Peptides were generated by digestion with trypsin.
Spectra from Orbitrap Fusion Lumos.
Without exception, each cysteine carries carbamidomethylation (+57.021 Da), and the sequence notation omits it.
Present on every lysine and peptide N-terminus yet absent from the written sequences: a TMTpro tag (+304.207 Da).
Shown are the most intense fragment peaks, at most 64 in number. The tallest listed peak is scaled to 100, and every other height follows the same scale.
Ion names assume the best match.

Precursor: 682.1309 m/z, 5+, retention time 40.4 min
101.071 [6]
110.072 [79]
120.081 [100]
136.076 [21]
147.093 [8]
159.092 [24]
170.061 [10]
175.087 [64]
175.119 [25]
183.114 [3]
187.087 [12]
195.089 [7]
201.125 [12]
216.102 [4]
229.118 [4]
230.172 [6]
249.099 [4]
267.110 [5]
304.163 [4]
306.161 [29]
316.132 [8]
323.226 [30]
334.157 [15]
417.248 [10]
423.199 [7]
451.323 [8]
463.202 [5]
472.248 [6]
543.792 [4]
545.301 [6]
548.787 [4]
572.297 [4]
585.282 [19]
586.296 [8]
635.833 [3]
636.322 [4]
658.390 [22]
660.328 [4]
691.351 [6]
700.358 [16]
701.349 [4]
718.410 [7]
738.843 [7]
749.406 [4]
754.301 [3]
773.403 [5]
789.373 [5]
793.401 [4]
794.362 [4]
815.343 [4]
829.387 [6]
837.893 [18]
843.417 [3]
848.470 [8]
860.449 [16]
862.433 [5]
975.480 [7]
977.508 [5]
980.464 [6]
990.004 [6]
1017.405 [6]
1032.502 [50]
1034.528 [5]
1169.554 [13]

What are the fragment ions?
y1 at 175.119 | y2 at 304.163 | y3 at 417.248 | y4 at 545.301 | y5 at 658.390 | y7 at 860.449 | y8 at 975.480 | y9 at 1032.502 | y10 at 1169.554 | y10++ at 585.282 | y13++ at 738.843 | y14++ at 789.373 | y15++ at 837.893 | y18++ at 980.464 | y7-NH3 at 843.417 | y15-NH3++ at 829.387 | b3-H2O at 749.406 | b4-H2O at 848.470 | int IS-H2O at 183.114 | int HG at 195.089 | int IS at 201.125 | int EV at 229.118 | int EH-H2O at 249.099 | int EH at 267.110 | int WE at 316.132 | int HGID at 423.199 | immonium Q at 101.071 | immonium H at 110.072 | immonium F at 120.081 | immonium Y at 136.076 | immonium W at 159.092

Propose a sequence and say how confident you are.
#1 FWEVISDEHGIDPTGSYHGDSDLQLER, probability 99%